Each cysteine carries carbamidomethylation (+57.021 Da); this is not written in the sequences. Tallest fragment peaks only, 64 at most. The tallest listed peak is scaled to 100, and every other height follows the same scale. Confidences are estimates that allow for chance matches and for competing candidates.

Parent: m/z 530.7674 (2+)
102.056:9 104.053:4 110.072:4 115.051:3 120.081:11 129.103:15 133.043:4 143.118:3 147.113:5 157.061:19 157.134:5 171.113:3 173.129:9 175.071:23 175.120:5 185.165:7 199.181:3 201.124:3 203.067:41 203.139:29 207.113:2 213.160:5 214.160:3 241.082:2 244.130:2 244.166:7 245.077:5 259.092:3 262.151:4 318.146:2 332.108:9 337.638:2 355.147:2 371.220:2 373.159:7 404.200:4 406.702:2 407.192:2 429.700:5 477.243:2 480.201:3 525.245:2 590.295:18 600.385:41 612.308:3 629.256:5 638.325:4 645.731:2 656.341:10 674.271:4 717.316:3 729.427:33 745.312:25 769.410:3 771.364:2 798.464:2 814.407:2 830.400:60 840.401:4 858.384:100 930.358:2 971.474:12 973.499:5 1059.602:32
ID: SDEEGRALLA (99%)
Formula: C43H73N13O18; Calculated mass: 1059.5197 Da; Backbone bonds with an ion: 8 of 9; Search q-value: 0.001; Source protein: Large ribosomal subunit protein uL5 (rplE, P62401); Position in protein: 162-171; Precursor neutral mass: 1059.520 Da; Peptide ends: one end was not made by the enzyme
Assignments:
b8 858.384
a8 830.400
b2 203.067
y6 600.385
y7 729.427
y2 203.139
b7 745.312
a2 175.071
b9 971.474
b3 332.108
imm(E) 102.056
b7 2+ 373.159
y9 973.499
b8 2+ 429.700
int. DE 245.077
b6 674.271
int. EE 259.092
a7 717.316
int. EE-H2O 241.082
b9-H2O 2+ 477.243
b6 2+ 337.638

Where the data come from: The sample is from Escherichia coli. Sample conditions: strain: chi1488 (minicell-producing); material: minicells (cell poles); extract: anti-GFP pull-down of MS2-GFP-bound RNA, on-bead tryptic digest. The digestion used trypsin. The experiment used Q Exactive Plus as its mass spectrometer. The peak lists were processed by MaxQuant, which moves fragments of known charge to their 1+ m/z.